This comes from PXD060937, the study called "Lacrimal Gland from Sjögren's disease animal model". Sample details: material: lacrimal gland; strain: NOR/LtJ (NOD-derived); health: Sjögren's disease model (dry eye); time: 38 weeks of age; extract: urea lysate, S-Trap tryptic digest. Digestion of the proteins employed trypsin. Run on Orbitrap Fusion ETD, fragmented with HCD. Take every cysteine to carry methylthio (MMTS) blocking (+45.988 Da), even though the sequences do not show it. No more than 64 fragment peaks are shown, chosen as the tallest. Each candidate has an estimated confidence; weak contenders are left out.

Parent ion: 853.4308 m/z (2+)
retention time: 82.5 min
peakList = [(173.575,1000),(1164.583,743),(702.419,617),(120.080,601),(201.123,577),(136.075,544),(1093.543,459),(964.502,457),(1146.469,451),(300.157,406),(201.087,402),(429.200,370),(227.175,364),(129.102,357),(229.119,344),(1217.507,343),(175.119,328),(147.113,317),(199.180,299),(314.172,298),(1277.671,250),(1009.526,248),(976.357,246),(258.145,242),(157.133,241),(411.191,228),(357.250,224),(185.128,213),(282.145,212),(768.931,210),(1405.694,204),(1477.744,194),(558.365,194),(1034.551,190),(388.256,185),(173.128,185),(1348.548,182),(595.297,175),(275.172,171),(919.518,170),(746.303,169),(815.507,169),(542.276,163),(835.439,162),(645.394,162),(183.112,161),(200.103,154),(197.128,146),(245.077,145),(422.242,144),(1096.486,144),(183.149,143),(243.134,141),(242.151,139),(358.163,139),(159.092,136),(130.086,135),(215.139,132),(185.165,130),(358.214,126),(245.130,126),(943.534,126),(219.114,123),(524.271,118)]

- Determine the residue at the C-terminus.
  The residue is lysine (K).

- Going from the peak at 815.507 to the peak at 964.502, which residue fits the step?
  Delta = 148.995; match: cysteine (C) with methylthio (MMTS) blocking (residue mass 148.997).

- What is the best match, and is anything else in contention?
  EVAELAECIGSGLIQK
Assignment confidence: very strong, 99%

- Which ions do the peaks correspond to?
  y(1) at 147.113, y(2) at 275.172, y(3) at 388.256, y(5) at 558.365, y(6) at 645.394, y(7) at 702.419, y(8) at 815.507, y(9) at 964.502, y(10) at 1093.543, y(11) at 1164.583, y(12) at 1277.671, y(14) at 1477.744, b(2) at 229.119, b(3) at 300.157, b(4) at 429.200, b(5) at 542.276, y(1)-H2O at 129.102, y(1)-NH3 at 130.086, y(2)-NH3 at 258.145, b(3)-H2O at 282.145, b(4)-H2O at 411.191, b(5)-H2O at 524.271, a(2) at 201.123, int(AEL) at 314.172